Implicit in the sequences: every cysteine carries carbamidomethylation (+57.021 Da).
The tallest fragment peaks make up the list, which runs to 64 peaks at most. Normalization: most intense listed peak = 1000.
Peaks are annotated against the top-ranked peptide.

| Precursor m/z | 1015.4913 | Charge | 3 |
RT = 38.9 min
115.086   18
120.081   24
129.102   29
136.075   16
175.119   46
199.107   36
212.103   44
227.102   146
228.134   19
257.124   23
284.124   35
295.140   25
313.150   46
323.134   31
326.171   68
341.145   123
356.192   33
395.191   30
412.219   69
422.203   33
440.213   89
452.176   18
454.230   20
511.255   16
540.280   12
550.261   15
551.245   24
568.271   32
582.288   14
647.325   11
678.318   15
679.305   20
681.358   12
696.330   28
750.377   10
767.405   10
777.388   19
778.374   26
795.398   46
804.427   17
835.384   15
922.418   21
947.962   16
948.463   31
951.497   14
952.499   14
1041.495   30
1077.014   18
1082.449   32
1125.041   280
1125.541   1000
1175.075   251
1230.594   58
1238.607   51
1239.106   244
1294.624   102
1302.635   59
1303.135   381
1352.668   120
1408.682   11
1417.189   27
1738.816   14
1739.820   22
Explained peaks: no assignments
First choice: no peptide assigned
Precursor neutral mass: 3043.452 Da

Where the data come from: The origin of the sample is Homo sapiens. Cleavage enzyme: trypsin. Fragmented by HCD.